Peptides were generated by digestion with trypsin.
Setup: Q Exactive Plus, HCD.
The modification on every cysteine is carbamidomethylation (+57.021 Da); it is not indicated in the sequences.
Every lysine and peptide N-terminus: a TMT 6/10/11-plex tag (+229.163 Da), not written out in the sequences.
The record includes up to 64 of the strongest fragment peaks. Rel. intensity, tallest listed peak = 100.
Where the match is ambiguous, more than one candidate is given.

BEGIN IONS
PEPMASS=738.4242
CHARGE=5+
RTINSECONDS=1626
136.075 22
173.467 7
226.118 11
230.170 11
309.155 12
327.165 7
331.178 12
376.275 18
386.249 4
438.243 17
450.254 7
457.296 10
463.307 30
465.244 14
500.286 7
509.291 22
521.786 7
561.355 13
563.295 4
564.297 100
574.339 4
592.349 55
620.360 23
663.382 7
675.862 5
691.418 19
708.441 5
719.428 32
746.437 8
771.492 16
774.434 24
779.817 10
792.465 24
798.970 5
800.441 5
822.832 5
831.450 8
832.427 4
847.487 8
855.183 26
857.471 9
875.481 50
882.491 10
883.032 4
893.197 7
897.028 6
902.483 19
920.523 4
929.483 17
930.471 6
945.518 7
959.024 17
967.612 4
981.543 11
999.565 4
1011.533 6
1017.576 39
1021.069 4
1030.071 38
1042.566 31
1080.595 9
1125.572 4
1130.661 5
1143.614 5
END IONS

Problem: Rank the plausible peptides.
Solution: NLYVYENPETIPRPISTFKPVPIGQK (near certain)

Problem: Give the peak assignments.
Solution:
| m/z | ion |
|---|---|
| 136.075 | Imm-Y |
| 230.170 | whole tag |
| 376.275 | y(1) |
| 386.249 | y(5)++ |
| 457.296 | b(2) |
| 561.355 | y(3) |
| 620.360 | b(3) |
| 708.441 | y(15)+++ |
| 719.428 | b(4) |
| 771.492 | y(5) |
| 779.817 | y(17)+++ |
| 822.832 | y(18)+++ |
| 855.183 | y(19)+++ |
| 882.491 | b(5) |
| 893.197 | y(20)+++ |
| 967.612 | y(7) |
| 1011.533 | b(6) |
| 1125.572 | b(7) |

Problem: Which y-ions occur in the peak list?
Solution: y1, y3, y5, y7, y15, y17, y18, y19 and y20.